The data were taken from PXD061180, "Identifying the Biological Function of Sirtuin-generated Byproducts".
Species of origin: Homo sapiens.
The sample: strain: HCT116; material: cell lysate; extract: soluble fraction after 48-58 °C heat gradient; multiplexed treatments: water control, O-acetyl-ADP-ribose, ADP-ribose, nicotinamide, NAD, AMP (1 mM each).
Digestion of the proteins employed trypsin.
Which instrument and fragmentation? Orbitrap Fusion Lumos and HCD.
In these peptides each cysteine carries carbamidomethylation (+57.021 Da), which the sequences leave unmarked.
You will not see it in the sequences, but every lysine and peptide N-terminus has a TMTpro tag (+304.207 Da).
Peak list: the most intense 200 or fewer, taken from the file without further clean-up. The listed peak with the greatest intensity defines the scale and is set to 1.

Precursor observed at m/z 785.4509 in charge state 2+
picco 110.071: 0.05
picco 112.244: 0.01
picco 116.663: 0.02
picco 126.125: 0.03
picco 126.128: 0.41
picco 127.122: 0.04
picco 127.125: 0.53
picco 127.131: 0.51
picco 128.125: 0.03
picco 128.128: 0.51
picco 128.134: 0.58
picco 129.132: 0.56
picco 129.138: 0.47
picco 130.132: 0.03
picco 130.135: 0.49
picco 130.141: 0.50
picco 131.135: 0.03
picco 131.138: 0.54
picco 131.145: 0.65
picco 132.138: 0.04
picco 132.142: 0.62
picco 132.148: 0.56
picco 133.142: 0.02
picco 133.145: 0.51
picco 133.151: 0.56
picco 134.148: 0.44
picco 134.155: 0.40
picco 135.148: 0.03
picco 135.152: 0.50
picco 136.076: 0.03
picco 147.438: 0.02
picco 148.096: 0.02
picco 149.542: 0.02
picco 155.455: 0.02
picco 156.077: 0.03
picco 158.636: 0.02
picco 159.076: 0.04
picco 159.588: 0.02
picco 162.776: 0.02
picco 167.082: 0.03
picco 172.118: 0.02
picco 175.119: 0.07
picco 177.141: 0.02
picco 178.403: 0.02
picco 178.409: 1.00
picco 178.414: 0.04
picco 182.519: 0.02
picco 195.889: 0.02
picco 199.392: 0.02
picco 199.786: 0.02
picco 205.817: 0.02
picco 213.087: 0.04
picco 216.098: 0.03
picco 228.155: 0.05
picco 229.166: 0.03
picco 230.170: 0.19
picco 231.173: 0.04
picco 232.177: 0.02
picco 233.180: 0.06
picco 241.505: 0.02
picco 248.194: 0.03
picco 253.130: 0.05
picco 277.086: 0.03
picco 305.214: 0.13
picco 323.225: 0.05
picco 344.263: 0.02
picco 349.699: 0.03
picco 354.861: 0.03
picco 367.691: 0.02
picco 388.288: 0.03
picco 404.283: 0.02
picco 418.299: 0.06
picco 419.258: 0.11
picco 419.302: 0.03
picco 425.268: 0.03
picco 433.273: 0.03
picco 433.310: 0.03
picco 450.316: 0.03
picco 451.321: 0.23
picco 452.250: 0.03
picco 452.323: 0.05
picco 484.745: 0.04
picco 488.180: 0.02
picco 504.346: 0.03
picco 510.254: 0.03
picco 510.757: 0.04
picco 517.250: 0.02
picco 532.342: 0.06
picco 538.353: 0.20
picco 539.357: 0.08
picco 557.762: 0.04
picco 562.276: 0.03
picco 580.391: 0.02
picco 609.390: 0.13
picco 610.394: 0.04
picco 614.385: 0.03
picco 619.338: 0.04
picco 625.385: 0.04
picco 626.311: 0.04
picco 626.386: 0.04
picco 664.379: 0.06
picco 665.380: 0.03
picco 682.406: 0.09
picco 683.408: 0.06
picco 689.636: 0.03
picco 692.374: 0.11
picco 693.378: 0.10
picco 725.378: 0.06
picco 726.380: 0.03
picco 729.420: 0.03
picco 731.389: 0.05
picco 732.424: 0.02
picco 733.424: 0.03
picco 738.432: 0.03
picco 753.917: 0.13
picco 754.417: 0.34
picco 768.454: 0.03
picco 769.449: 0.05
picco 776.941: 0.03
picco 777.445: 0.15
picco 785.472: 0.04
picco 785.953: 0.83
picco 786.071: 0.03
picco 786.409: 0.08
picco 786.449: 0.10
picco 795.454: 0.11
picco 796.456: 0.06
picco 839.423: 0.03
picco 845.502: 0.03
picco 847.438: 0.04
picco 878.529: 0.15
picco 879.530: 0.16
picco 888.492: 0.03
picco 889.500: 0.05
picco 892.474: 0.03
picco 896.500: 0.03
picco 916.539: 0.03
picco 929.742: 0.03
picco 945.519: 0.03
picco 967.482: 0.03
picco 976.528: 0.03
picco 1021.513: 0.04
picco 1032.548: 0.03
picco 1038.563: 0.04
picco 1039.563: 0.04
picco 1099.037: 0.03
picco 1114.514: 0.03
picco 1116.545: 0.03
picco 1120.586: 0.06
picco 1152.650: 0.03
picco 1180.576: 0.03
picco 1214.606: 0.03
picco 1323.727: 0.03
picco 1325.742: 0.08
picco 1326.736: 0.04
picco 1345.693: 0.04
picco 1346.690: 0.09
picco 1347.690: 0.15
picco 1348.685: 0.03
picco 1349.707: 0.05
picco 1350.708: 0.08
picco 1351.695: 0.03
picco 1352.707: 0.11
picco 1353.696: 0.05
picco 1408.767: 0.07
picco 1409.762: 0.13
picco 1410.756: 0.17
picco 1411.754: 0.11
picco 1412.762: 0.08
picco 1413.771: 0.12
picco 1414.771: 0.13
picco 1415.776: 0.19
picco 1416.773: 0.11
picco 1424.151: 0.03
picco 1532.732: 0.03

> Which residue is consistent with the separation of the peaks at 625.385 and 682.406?
The residue matching the gap of 57.021 is glycine (G), residue mass 57.021.

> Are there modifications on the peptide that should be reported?
Negative.

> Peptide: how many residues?
9 residues long.

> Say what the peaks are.
126.125 tag reporter; 126.128 tag reporter; 127.122 tag reporter; 127.125 tag reporter; 127.131 tag reporter; 128.125 tag reporter; 128.128 tag reporter; 128.134 tag reporter; 129.132 tag reporter; 129.138 tag reporter; 130.132 tag reporter; 130.135 tag reporter; 130.141 tag reporter; 131.135 tag reporter; 131.138 tag reporter; 131.145 tag reporter; 132.138 tag reporter; 132.142 tag reporter; 132.148 tag reporter; 133.142 tag reporter; 133.145 tag reporter; 133.151 tag reporter; 134.148 tag reporter; 134.155 tag reporter; 135.148 tag reporter; 135.152 tag reporter; 305.214 cleaved tag; 419.258 b1+; 433.310 y1-H2O+; 451.321 y1+; 452.323 y1+ 13C; 504.346 a2+; 532.342 b2+; 538.353 y2+; 539.357 y2+ 13C; 625.385 y3+; 664.379 a3+; 665.380 a3+ 13C; 682.406 y4+; 683.408 y4+ 13C; 692.374 b3+; 776.941 parent-NH3++; 878.529 y6+; 879.530 y6+ 13C; 888.492 b5+; 945.519 b6+; 1032.548 b7+; 1038.563 y7+; 1039.563 y7+ 13C

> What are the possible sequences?
1. NLCPVGSSK (confidence 99%)

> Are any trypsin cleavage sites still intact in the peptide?
Missed cleavages: none.